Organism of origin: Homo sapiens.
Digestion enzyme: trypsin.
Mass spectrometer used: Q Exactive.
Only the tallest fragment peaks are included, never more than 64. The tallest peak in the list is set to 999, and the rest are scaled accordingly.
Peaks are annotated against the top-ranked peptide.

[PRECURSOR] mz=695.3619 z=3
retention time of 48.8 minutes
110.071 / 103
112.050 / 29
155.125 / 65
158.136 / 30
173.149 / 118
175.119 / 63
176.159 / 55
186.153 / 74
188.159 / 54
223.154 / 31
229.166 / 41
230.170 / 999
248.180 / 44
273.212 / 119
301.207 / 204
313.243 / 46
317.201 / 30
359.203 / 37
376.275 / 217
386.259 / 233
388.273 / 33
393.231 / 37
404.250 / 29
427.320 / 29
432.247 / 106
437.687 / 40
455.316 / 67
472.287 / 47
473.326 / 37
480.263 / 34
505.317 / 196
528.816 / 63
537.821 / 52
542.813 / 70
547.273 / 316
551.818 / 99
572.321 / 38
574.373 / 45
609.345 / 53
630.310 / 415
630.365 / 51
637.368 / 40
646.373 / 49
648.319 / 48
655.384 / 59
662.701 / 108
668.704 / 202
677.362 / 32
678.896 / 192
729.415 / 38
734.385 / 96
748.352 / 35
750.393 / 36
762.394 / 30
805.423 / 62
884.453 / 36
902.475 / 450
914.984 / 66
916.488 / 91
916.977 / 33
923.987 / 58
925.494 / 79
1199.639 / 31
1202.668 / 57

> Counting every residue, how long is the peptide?
Peptide length = 13 residues.

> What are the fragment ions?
[(376.275, "y1"), (505.317, "y2"), (677.362, "y4"), (734.385, "y5"), (805.423, "y6"), (902.475, "y7"), (630.365, "y8++"), (678.896, "y9++"), (301.207, "b1"), (432.247, "b2"), (547.273, "b3"), (630.310, "b4-H3PO4"), (542.813, "b6-H3PO4++"), (273.212, "a1"), (404.250, "a2"), (662.701, "precursor-H3PO4+++"), (427.320, "PK(tmt)-CO internal"), (455.316, "PK(tmt) internal"), (230.170, "cleaved tag")]

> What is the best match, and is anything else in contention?
  (tmt)-AMDT(ph)PK(tmt)PAGGDEK(tmt)	99%

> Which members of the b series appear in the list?
b1, b2 and b3.

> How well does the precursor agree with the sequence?
The deviation from the calculated m/z of 695.3616 is +0.4 ppm.